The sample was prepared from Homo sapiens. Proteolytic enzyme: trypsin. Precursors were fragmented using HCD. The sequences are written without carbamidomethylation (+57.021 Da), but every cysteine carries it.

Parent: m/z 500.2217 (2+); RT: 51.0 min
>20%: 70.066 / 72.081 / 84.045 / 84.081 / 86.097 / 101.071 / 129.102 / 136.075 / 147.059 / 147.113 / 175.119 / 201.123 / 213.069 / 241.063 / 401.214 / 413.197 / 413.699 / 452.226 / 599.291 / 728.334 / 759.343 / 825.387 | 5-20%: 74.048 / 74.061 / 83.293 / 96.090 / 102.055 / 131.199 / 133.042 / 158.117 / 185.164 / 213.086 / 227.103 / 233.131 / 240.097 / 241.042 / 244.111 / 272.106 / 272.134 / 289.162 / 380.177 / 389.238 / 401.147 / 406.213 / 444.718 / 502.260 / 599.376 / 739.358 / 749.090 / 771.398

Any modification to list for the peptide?
Modified: yes (carbamylation on the N-terminus).

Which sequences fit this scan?
(+43.01)-MPEFYNR, probability 0.99

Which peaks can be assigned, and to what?
175.119: y1 | 289.162: y2 | 452.226: y3 | 599.291: y4 | 728.334: y5 | 825.387: y6 | 413.197: y6^2 | 272.106: b2 | 401.147: b3 | 272.134: y2-NH3 | 147.059: a1 | 244.111: a2 | 70.066: immonium P | 84.045: immonium E-H2O | 102.055: immonium E | 136.075: immonium Y

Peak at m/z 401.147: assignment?
Ion b3 is the peak at m/z 401.147: the first 3 residues (MPE), charge 1+.

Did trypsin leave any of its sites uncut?
None present.